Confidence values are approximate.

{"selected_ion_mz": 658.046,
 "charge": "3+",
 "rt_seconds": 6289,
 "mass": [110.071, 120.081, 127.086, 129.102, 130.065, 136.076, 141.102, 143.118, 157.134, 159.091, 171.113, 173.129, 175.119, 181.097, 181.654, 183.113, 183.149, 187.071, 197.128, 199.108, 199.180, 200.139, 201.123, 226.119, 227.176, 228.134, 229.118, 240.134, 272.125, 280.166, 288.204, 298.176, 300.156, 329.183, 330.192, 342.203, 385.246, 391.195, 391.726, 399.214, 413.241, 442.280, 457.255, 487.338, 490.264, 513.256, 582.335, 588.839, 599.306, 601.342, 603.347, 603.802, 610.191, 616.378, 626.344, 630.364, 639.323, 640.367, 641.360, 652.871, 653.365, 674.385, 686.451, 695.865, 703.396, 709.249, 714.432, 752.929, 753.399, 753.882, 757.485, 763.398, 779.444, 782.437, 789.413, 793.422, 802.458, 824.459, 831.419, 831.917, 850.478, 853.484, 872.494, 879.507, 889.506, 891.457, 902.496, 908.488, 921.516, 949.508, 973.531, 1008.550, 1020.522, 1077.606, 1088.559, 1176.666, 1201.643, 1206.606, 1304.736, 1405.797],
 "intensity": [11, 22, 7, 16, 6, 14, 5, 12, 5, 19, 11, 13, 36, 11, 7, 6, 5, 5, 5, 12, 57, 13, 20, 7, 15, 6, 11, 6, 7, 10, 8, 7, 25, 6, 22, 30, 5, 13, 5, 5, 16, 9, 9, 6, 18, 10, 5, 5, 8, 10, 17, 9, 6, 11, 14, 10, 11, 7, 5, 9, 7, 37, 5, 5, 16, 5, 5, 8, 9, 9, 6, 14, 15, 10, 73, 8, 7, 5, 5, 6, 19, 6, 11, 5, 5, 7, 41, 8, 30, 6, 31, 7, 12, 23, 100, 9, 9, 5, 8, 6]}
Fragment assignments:
487.34 y4
616.38 y5 +E
779.44 y6 +Y
850.48 y7 +A
921.52 y8 +A
1077.61 y10 +GV
1176.67 y11 +V
588.84 y11(2+)
1304.74 y13 +GA
652.87 y13(2+)
1405.80 y14 +T
703.40 y14(2+)
752.93 y15(2+) +V
802.46 y16(2+) +V
601.34 y18(3+) +PT
171.11 b2 +AV
129.10 y1-H2O
200.14 y3-NH3(2+)
143.12 a2
136.08 immonium Y
Putative peptide: AVPTVVTGAVGVAAYEALRK (prob. 0.99)
Modified residues: none; Intensity explained: 19%; Backbone bonds with an ion: 12 of 19; Source protein: Uncharacterized protein Rv0968 (Rv0968, P9WKL9); Protein positions: 10-29; Order not fixed by the main ion series: A1-V2, P3-T4, G8-A9, G11-V12, A17-K20
Likely interfering peptide: LLDALDALVSER (2+), giving y1 175.12, b2 227.18, b3 342.20, y3 391.20, b4 413.24, y4 490.26, y5 603.35, y6 674.39, y7 789.41, y8 902.50, y9 973.53, y10 1088.56, y11 1201.64

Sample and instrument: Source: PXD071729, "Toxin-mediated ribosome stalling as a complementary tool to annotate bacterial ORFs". The sample is from Mycobacterium tuberculosis H37Rv. The digestion used trypsin. The experiment used Orbitrap Eclipse as its mass spectrometer.